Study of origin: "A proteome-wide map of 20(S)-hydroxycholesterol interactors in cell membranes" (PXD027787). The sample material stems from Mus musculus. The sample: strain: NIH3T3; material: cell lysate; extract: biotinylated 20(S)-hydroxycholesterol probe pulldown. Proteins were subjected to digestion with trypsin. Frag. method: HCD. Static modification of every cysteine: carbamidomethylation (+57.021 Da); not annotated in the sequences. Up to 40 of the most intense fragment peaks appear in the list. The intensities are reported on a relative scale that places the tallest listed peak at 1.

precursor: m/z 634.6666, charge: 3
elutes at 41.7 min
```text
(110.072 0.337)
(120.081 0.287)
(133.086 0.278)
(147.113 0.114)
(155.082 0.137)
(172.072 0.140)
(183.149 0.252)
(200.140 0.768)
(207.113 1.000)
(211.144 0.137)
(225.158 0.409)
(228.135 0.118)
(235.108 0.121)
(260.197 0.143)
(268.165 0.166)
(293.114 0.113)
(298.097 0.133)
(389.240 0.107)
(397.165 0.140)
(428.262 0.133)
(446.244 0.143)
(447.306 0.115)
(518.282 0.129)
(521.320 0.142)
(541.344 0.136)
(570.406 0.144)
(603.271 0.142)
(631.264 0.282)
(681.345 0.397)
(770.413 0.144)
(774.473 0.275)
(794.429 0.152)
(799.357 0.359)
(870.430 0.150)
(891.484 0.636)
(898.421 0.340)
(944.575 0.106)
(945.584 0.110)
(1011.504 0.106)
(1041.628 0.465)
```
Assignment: SFVCHPAVLPIYEELK
Confidence: firm
Modifications: only the fixed ones
Molecular formula: C89H136N20O24S
Monoisotopic mass: 1900.9757 Da
Precursor mass error: +1.2 ppm
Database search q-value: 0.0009
Protein: Sodium-coupled neutral amino acid symporter 2 (Slc38a2, Q8CFE6)
Residues: 299-314
Peptide ends: one end was not made by the enzyme
Peak annotations:
y1: 147.113
y2: 260.197
y3: 389.240
y4: 518.282
y5: 681.345
y6: 794.429
y7: 891.484
y7 2+: 446.244
b2: 235.108
b5: 631.264
b7: 799.357
b8: 898.421
b9: 1011.504
a2: 207.113
a5: 603.271
a8: 870.430
internal LP-CO: 183.149
internal LP: 211.144
internal PAV: 268.165
internal YE: 293.114
internal CH: 298.097
internal VCH: 397.165
immonium H: 110.072
immonium F: 120.081